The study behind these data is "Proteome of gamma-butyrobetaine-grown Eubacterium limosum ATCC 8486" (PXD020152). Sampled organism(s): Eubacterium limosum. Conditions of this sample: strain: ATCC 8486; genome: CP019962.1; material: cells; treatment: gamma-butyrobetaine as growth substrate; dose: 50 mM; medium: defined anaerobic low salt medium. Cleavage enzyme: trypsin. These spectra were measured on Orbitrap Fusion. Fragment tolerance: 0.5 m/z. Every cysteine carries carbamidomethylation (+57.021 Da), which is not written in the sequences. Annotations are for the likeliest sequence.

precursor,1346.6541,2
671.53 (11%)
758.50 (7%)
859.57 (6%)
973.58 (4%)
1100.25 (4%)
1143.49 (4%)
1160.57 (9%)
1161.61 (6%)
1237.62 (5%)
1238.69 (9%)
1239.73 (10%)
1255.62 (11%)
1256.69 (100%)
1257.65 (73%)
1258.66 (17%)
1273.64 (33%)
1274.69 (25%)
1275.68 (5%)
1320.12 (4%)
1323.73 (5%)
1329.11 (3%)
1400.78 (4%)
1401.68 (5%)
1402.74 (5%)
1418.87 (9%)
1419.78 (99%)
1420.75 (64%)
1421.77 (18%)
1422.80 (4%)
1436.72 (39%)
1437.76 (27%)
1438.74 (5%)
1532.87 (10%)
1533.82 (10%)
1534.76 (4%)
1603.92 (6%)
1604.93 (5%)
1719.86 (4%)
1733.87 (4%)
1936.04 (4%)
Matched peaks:
758.50	y7
859.57	y8 +T
973.58	y9 +N
1256.69	y11 +PW
1419.78	y12 +Y
1532.87	y13 +I
1603.92	y14 +A
1160.57	b11
1273.64	b12 +I
1436.72	b13 +Y
1533.82	b14 +P
1719.86	b15 +W
1238.69	y11-H2O
1239.73	y11-NH3
1401.68	y12-H2O
1402.74	y12-NH3
1143.49	b11-NH3
1255.62	b12-H2O
1418.87	b13-H2O
671.53	y6 or b7
1161.61	b11 13C
1257.65	y11 13C
1274.69	b12 13C
1420.75	y12 13C
1437.76	b13 13C
1534.76	b14 13C
1604.93	y14 13C
Peptide call: GINAITTCEEAIYPWNTSPAITNR
Match confidence: strong
Could also be: n/a
Chemical formula: C117H182N32O39S | Monoisotopic mass: 2691.2963 Da | Precursor mass error: -1.0 ppm | Matched intensity: 88% | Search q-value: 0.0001